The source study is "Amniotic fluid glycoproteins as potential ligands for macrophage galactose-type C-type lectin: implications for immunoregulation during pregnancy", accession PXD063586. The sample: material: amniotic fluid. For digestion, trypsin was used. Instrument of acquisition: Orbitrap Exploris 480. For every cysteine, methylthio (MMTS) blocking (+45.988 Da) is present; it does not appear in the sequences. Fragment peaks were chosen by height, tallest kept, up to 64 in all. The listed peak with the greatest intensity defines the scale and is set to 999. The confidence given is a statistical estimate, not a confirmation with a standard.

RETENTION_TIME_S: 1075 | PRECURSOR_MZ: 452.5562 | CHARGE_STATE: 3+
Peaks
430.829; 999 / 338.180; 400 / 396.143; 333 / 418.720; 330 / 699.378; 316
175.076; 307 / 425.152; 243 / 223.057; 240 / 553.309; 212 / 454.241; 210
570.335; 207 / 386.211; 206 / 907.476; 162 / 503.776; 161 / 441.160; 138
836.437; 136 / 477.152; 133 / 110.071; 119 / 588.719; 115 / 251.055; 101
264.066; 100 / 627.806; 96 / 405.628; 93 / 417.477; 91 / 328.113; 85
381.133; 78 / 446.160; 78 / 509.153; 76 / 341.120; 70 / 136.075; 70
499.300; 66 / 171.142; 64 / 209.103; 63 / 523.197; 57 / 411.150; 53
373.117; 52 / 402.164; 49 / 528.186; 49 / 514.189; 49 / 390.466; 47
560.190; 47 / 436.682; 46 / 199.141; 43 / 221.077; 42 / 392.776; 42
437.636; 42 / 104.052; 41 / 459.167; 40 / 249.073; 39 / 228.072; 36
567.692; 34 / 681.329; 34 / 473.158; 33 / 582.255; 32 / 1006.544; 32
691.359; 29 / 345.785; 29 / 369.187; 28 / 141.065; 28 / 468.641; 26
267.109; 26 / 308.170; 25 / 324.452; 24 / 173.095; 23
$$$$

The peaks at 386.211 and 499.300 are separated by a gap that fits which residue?
The gap amounts to 113.089; the matching residue is leucine or isoleucine (L/I) at residue mass 113.084.

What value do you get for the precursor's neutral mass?
1354.647 Da. Working: subtract the proton mass 1.00728 from the m/z, then multiply by 3.

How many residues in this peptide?
Length: 12 residues.

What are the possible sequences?
* TCVVAHEALPNR, 0.99

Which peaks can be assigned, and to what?
imm H at 110.07, a2 at 223.06, b2 at 251.06, int VAH at 308.17, y3-NH3 at 369.19, y3 at 386.21, y7++ at 418.72, y8++ at 454.24, y4 at 499.30, y9++ at 503.78, y10++ at 553.31, y5 at 570.34, y11++ at 627.81, y6 at 699.38, y7 at 836.44, y8 at 907.48, y9 at 1006.54

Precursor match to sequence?
The m/z calculates to 452.5568, so the error is -1.3 ppm.

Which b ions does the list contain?
b2.